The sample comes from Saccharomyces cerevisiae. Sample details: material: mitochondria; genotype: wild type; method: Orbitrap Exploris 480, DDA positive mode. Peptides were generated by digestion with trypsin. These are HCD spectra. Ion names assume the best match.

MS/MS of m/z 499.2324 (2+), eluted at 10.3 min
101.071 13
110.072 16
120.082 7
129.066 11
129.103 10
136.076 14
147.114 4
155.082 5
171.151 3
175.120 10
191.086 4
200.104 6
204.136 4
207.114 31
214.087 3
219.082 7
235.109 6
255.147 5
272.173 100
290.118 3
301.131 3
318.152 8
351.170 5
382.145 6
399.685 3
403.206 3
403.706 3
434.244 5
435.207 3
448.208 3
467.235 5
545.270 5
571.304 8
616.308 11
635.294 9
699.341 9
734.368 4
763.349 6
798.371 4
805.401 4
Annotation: {"147.114": "y1 +K", "204.136": "y2 +G", "351.170": "y3 +M[Oxidation]", "635.294": "y5 +HF", "318.152": "y5++", "798.371": "y6 +Y", "399.685": "y6++", "435.207": "y7++ +A", "129.066": "b2 +GA", "200.104": "b3 +A", "129.103": "y1-H2O", "434.244": "y4-CH4SO", "571.304": "y5-CH4SO", "734.368": "y6-CH4SO", "805.401": "y7-CH4SO", "403.206": "y7-CH4SO++", "101.071": "a2", "467.235": "prec-CH4SO++", "110.072": "immonium H", "120.082": "immonium F", "136.076": "immonium Y"}
Leading candidate: GAAYHFM[Oxidation]GK
Estimated probability: 99%
Error: +1.5 ppm | Share of listed intensity explained: 40% | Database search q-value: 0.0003 | Species: Saccharomyces cerevisiae